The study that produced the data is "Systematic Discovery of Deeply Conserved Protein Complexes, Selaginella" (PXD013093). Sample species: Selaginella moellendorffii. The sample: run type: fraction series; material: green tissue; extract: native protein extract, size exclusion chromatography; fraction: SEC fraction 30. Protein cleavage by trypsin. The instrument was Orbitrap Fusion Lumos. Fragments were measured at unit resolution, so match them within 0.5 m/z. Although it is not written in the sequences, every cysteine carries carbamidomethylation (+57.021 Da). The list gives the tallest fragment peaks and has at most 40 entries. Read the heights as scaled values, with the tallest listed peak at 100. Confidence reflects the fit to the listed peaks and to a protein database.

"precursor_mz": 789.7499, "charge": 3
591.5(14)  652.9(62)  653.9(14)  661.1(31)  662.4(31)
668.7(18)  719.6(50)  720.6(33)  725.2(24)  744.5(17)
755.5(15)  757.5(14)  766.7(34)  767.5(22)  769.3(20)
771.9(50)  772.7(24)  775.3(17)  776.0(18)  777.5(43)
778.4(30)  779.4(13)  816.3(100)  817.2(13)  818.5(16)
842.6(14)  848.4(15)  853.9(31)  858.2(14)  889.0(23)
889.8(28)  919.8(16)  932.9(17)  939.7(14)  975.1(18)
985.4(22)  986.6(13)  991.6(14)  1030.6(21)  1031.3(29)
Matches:
* EGPGSVQNVAPWIITVGASTLDR - strong
Modified residues: none; Mass error: +2.0 ppm; Matched intensity: 22%; Bonds covered: 6 of 22; Protein match: Uncharacterized protein AIR3L9A-1 (AIR3L9A-1, D8S3M5); Neutral mass: 2366.228 Da; Residues the ladder does not order: E1-N8, V9-I14, S19-R23
Ion assignments:
- y7, 719.6
- b17(2+), 853.9
- y6, 662.4
- b14(2+), 725.2
- b18(2+), 889.0
- b8, 769.3
- b15(2+), 775.3
- y8, 818.5
- y5, 591.5